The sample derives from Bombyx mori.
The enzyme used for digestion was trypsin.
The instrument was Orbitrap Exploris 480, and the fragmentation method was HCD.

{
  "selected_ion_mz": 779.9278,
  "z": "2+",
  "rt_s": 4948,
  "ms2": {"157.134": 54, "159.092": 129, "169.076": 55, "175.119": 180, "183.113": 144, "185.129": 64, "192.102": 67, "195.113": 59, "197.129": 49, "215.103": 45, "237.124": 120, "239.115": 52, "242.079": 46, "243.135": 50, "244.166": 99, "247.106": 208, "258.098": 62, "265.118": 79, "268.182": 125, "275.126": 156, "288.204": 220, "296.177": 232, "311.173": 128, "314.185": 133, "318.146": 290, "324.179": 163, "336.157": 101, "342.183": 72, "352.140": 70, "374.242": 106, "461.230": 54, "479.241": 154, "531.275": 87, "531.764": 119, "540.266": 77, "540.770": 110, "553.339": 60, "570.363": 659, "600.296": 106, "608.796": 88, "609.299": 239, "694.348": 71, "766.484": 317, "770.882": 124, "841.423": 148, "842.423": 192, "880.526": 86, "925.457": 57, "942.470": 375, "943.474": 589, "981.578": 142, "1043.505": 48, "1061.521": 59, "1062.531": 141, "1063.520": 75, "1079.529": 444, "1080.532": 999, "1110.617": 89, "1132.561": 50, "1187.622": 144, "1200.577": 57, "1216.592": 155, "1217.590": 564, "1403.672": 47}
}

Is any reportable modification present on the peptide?
No, nothing to report.

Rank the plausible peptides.
YTALETNPVPVNLK, high, 99%

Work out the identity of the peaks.
237.12,a_2+
247.11,b_2-H2O+
265.12,b_2+
311.17,int NPV
318.15,b_3-H2O+
336.16,b_3+
374.24,y_3+
553.34,y_5-NH3+
570.36,y_5+
766.48,y_7+
880.53,y_8+
981.58,y_9+
1110.62,y_10+